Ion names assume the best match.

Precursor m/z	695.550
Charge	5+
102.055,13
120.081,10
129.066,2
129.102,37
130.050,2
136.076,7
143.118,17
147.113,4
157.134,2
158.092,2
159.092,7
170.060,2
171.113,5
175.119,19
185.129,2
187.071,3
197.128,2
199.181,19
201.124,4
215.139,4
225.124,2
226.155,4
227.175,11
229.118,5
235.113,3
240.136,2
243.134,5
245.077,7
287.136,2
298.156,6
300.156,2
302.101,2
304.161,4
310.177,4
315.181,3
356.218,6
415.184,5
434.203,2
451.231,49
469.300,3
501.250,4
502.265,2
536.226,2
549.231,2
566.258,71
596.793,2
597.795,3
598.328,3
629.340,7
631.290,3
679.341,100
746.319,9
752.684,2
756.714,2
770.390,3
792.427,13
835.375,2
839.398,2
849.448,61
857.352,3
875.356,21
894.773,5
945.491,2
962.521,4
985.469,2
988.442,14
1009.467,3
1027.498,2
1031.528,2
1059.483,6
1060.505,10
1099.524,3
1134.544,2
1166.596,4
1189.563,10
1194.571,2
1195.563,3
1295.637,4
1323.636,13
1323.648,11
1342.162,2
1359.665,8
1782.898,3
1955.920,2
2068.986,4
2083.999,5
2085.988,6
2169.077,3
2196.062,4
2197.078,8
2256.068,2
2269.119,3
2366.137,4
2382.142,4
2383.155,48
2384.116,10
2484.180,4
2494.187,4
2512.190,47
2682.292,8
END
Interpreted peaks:
y1 +R	175.119
y2 +E	304.161
y3 +F	451.231
y4 +D	566.258
y5 +L	679.341
y6 +I	792.427
y7 +G	849.448
y8 +L	962.521
b2 +KW	315.181
b2^2+	158.092
b4 +GE	501.250
b5 +K	629.340
b9	1031.528
b10^2+ +Y	597.795
b11 +E	1323.636
b15	1782.898
b17 +WD	2083.999
b18 +I	2197.078
b19^3+ +A	756.714
b20 +D	2383.155
b21 +E	2512.190
b23 +LG	2682.292
b23^3+	894.773
y2-17	287.136
y3-17	434.203
y4-17	549.231
y8-17	945.491
y10-17	1189.563
b2-17	298.156
b20-17	2366.137
b21-18	2494.187
a11	1295.637
a18	2169.077
internal LG-28	143.118
internal IA-28	157.134
internal LG	171.113
internal IA	185.129
internal GE	187.071
internal IL-28	199.181
internal DI-28	201.124
internal EL-28	215.139
internal EL-18	225.124
internal KP	226.155
internal IL	227.175
internal DI	229.118
internal EL	243.134
internal DE	245.077
internal DIA	300.156
internal DIAD	415.184
internal PHWD	536.226
imm E	102.055
imm F	120.081
imm Y	136.076
imm W	159.092
Plausible peptides: {"KWGEKPSFAYEPKPHWDIADELGILDFER": 0.99}
Bonds covered: 19 of 28
Protein match: Serine--tRNA ligase (serS, P37464)
Protein's organism: Bacillus subtilis
Stretches of unproven order: K1-W2, G3-E4, P6-A9, P12-H15, W16-D17

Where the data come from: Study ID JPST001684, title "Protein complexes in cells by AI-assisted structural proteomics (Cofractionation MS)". The analysed material came from Bacillus subtilis subsp. subtilis str. 168. Experimental condition: strain: 168. Protease used: trypsin. Instrument: Q Exactive.